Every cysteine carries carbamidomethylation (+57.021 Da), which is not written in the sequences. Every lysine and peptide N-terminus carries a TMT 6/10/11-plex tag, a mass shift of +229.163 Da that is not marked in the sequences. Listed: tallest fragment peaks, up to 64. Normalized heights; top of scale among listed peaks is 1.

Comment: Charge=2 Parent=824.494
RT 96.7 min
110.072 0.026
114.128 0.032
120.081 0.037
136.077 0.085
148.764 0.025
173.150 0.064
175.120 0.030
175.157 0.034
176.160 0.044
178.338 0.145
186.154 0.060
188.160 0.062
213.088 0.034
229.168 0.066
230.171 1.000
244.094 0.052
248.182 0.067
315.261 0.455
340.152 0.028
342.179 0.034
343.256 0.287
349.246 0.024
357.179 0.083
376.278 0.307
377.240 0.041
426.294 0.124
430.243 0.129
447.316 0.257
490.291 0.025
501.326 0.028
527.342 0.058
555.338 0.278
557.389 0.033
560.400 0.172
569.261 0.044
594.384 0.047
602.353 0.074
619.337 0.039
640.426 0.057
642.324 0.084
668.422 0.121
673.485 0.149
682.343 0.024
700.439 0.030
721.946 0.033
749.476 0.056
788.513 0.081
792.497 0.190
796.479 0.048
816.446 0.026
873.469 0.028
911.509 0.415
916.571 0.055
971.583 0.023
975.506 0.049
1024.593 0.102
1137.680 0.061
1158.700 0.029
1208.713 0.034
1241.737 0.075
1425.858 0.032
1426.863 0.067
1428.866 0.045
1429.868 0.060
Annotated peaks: tag ion 230.171, a1 315.261, b1 343.256, internal LQD 357.179, y1 376.278, b2-CH4SO 426.294, y2 447.316, b2 490.291, b3-CH4SO 555.338, y3 560.400, b3 619.337, b4-CH4SO 668.422, y4 673.485, y5 788.513, precursor-CH4SO++ 792.497, b5-CH4SO 796.479, b6-CH4SO 911.509, y6 916.571, b6 975.506, b7-CH4SO 1024.593, b8-CH4SO 1137.680, y8 1158.700, b9-CH4SO 1208.713, y9-CH4SO 1241.737
Putative IDs:
1) IM(ox)ELQDILAK (high, 99%)
Modified residues: oxidation on M2 | Monoisotopic mass: 1646.9683 Da | Cleavages seen: 9 of 9 | Organism: Homo sapiens | Precursor neutral mass: 1646.973 Da

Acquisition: Species listed for the study: Homo sapiens and Rattus norvegicus. Proteins were digested with trypsin. Fragment spectra were generated by HCD and measured on Orbitrap Fusion Lumos.